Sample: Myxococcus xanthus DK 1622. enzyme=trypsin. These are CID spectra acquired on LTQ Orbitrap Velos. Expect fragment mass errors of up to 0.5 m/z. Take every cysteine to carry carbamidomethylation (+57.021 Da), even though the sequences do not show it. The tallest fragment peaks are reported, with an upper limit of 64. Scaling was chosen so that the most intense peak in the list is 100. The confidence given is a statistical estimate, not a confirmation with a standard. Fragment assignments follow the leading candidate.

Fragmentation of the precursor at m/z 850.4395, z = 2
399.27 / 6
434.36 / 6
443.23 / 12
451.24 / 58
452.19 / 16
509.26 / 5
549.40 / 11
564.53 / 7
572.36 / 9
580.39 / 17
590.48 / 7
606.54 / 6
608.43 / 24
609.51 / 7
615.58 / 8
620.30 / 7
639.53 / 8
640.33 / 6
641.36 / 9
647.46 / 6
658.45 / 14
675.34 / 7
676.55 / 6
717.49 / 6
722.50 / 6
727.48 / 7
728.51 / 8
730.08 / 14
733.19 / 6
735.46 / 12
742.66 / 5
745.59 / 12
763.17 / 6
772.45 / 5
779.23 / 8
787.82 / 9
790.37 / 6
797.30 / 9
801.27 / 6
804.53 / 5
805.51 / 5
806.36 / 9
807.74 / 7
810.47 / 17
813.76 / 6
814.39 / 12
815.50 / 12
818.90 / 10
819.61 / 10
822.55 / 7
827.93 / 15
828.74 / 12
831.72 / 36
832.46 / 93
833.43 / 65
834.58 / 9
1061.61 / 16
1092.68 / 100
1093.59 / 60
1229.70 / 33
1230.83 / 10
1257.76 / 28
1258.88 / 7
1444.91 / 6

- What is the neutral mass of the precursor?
  From (m/z − 1.00728) × 2 we get 1698.864 Da.

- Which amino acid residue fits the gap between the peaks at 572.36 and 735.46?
  For a gap of 163.10, the match is tyrosine (Y), with residue mass 163.06.

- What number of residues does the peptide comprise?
  The peptide has 16 residues.

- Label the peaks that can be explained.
  - y6, 572.36
- y7 +Y, 735.46
- y10 +PEM, 1092.68
- y11 +H, 1229.70
- y11++, 615.58
- y13++ +TQ, 730.08
- b6, 608.43
- y7-H2O, 717.49
- b6-H2O, 590.48
- a5, 443.23
- a6, 580.39
- b6 M+1, 609.51
- y10 M+1, 1093.59
- y11 M+1, 1230.83

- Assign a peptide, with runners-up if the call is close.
  AAVTQHPEMYGAVVAR
Match probability: 99%

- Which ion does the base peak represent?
  m/z 1092.68: y10, the last 10 residues (PEMYGAVVAR), charge 1+.

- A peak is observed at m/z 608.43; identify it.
  The identity of the m/z 608.43 peak is b6: the first 6 residues (AAVTQH), charge 1+.

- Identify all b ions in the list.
  b6.

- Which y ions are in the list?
  y6, y7, y10, y11 and y13.